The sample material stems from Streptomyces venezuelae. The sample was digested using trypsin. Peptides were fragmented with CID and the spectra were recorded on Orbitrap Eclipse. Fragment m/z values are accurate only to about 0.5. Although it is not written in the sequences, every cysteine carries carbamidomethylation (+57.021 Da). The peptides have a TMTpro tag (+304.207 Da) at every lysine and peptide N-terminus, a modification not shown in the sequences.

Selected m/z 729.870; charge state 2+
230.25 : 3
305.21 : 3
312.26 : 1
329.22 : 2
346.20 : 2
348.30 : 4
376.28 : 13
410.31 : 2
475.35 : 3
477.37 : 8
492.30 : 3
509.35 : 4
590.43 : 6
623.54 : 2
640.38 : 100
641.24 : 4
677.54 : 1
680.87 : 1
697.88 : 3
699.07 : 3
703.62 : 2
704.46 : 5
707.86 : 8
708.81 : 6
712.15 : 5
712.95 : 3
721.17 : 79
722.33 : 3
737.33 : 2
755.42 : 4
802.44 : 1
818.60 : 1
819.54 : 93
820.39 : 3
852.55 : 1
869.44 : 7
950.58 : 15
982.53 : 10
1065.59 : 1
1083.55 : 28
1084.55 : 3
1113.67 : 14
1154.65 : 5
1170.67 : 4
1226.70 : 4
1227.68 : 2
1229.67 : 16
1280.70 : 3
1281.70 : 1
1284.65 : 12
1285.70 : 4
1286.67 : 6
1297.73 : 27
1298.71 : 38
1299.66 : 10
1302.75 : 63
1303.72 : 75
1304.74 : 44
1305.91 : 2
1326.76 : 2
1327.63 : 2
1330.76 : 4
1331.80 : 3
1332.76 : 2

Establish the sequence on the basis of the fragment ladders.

Precursor m/z 729.870, charge 2+, neutral mass 1457.725 Da.

Beginning at water plus a proton (19.018), read the y ions from the C-terminus:
y ion 346.20: +327.18 = a gap (residues unknown)
y ion 509.35: +163.15 = Y
y ion 640.38: +131.03 = M
y ion 755.42: +115.04 = D
y ion 869.44: +114.02 = N
y ion 982.53: +113.09 = L/I
y ion 1083.55: +101.02 = T
Interval from the last y ion to the full peptide (MH+): 375.18 = A with the terminal +304.21

In the b series, reading runs from the N-terminus and begins at a proton (1.007):
b1 376.28: +375.27 = A with the terminal +304.21
b2 477.37: +101.09 = T
b3 590.43: +113.06 = L/I
b4 704.46: +114.03 = N
b5 819.54: +115.08 = D
b6 950.58: +131.04 = M
b7 1113.67: +163.09 = Y
b8 1170.67: +57.00 = G
b9 1284.65: +113.98 = N
From the last b ion to the whole peptide (MH+ - H2O): 156.07 = R

The peptide assignment is ATLNDMYGNR, for which the calculated mass is 1457.726 Da. The masses do not tell L from I, so that choice is not read from the ladders.

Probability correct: 99%
Interpreted peaks:
y3	346.20
y4	509.35
y5	640.38
y6	755.42
y7	869.44
y8	982.53
y9	1083.55
b1	376.28
b2	477.37
b3	590.43
b4	704.46
b5	819.54
b6	950.58
b7	1113.67
b8	1170.67
b9	1284.65
y3-17	329.22
y4-17	492.30
y6-18	737.33
y9-18	1065.59
a1	348.30
precursor-18^2	721.17
y5+i	641.24
b5+i	820.39
y9+i	1084.55
b9+i	1285.70